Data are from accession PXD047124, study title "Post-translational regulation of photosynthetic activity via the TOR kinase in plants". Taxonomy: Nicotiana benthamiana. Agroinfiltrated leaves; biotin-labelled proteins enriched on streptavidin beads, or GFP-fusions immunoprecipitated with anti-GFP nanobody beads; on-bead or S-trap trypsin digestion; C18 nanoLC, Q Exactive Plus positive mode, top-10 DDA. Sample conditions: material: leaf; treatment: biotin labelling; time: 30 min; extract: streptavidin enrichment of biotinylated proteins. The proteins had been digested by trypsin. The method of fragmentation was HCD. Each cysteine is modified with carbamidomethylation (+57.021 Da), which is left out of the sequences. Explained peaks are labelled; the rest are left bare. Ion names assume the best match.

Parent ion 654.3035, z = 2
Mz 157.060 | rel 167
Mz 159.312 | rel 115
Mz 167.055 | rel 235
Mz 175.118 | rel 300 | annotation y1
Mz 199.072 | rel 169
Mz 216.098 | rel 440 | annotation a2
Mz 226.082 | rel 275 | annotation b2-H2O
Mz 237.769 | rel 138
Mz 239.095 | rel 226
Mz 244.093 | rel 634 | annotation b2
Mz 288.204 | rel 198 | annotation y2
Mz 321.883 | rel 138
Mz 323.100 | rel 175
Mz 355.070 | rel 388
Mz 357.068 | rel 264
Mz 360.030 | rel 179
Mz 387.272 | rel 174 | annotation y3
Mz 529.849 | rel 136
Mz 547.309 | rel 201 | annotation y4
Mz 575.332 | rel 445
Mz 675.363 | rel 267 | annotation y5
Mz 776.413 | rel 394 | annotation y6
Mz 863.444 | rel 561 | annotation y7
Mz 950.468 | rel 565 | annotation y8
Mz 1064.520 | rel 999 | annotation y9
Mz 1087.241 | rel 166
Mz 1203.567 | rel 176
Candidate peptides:
1. NENSSTQCVLR	near certain, 99%
Modifications: only the fixed ones; Formula: C50H86N18O21S; Theoretical neutral mass: 1306.5936 Da; Error: -0.9 ppm; Share of listed intensity explained: 62%; Bonds covered: 9 of 10; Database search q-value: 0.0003; Measured neutral mass: 1306.592 Da